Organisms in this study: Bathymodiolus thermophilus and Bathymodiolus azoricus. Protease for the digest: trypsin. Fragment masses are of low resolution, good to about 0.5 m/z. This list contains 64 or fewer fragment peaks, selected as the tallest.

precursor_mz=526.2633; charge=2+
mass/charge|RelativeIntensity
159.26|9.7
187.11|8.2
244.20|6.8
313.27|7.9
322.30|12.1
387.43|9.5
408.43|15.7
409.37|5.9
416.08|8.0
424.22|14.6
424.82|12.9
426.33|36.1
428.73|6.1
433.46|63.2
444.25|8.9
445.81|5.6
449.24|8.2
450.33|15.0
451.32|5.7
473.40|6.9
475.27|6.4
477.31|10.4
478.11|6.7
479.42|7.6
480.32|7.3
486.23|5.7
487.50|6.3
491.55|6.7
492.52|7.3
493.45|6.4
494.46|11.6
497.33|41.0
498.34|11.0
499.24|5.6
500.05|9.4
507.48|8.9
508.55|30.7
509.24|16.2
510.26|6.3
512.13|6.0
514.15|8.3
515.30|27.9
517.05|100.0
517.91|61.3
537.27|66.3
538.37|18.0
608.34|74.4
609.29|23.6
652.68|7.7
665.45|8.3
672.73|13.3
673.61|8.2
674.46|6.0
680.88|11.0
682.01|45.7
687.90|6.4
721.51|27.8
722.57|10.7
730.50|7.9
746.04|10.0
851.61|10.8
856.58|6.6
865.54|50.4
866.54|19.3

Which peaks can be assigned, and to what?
{"y2 +M(ox)R": 322.30, "y3 +Q": 450.33, "y4 +S": 537.27, "y5 +A": 608.34, "y6 +L": 721.51, "y8 +GS": 865.54, "y8^2+": 433.46, "b2 +SV": 187.11, "b3 +G": 244.20, "b5 +SL": 444.25, "b6 +A": 515.30, "b8 +SQ": 730.50, "b4-18": 313.27, "b5-18": 426.33, "b6-18": 497.33, "a2": 159.26, "parent-18^2+": 517.05, "y3 13C": 451.32, "b6-18 13C": 498.34, "y4 13C": 538.37, "y5 13C": 609.29, "y6 13C": 722.57, "y8 13C": 866.54}

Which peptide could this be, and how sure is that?
SVGSLASQM(ox)R, probability 0.99

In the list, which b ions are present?
b2, b3, b5, b6 and b8.

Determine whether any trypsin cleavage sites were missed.
It has none.

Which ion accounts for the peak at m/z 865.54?
The ion y8 gives the peak at m/z 865.54; it corresponds to the last 8 residues (GSLASQMR), charge 1+.